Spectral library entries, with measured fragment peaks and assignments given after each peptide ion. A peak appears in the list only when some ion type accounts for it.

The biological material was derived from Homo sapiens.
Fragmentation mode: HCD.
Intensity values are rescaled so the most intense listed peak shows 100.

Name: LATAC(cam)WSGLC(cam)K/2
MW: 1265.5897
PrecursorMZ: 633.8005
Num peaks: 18
129.102 60 y1-H2O
130.086 41 y1-NH3
133.043 61 imm C(cam)
147.112 62 y1
157.133 100 a2
185.128 86 b2
268.165 26 b3-H2O
286.175 27 b3
307.143 55 y2
339.201 7 b4-H2O
455.697 8 y7^2+
477.246 30 y4
564.279 67 y5
750.362 50 y6
910.386 49 y7
981.429 33 y8
1082.471 29 y9
1153.514 7 y10
Probability: 99%

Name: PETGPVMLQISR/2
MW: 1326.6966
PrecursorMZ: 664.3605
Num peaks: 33
127.087 1 internal GP-CO
155.082 4 internal GP
169.135 7 internal PV-CO
175.120 10 y1
197.130 4 internal PV
199.109 83 a2
213.088 3 internal ET-H2O
227.104 100 b2
231.099 3 internal ET
256.131 4 internal TGP
262.153 14 y2
310.142 4 b3-H2O
328.152 30 b3
355.199 3 internal TGPV
367.163 6 b4-H2O
375.237 11 y3
385.174 11 b4
472.276 8 y8^2+
503.298 19 y4
542.310 1 y10-H2O^2+
553.302 6 a6
563.288 2 b6-H2O
581.301 4 b6
616.383 28 y5
655.356 13 p-H2O^2+
712.342 3 b7
747.424 37 y6
846.490 9 y7
943.547 45 y8
1000.567 42 y9
1101.618 67 y10
1212.650 4 y11-H2O
1230.655 14 y11
Probability: 99%

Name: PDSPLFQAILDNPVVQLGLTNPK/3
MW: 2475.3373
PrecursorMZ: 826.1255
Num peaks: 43
120.082 11 imm F
129.103 7 y1-H2O
147.114 7 y1
169.135 22 internal PV-CO
197.130 14 internal PV
213.088 12 b2
228.135 13 internal VQ
244.168 39 y2
296.199 9 internal PVV
300.122 19 b3
341.184 8 y3-NH3
343.165 13 internal LDN
347.172 8 internal FQA
358.211 36 y3
426.752 8 y8-H2O^2+
459.261 17 y4
460.257 12 internal LFQA
482.268 8 a5
486.273 8 internal PLFQ
510.259 27 b5
557.313 8 internal PLFQA
572.347 14 y5
583.355 22 y11^2+
629.367 98 y6
639.321 7 b6-H2O
657.331 32 b6
742.452 51 y7
767.379 7 b7-H2O
785.388 38 b7
853.486 23 y8-NH3
856.426 42 b8
870.512 63 y8
951.508 7 b9-H2O
969.582 100 y9
1068.655 14 y10
1082.594 18 b10
1165.704 38 y11
1197.624 15 b11
1279.745 7 y12
1293.664 7 b12-H2O
1294.654 15 b12-NH3
1311.670 32 b12
1394.771 9 y13
Probability: 99%

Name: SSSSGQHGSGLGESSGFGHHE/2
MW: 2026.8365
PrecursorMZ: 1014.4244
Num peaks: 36
110.071 96 imm H
120.080 5 imm F
175.071 4 b2
267.107 7 y2-H2O
285.119 100 y2
388.147 4 b5-H2O
422.176 16 y3
479.199 18 y4
626.263 7 y5
643.278 24 a7
653.263 5 b7-H2O
671.272 37 b7
683.289 8 y6
728.288 9 b8
738.808 6 y15-H2O^2+
747.810 30 y15^2+
770.309 5 y7
803.855 4 b18^2+
815.324 7 b9
839.343 6 y8-H2O
854.331 5 b10-H2O
857.345 16 y8
872.349 16 b10
883.885 5 y18^2+
918.384 8 y19-H2O^2+
927.392 19 y19^2+
940.885 7 b20^2+
985.420 15 b11
1005.419 31 p-H2O^2+
1043.411 23 y10
1213.504 16 y12
1300.538 9 y13
1328.544 6 b15-NH3
1357.584 31 y14
1494.625 8 y15
1606.643 5 b18
Probability: 99%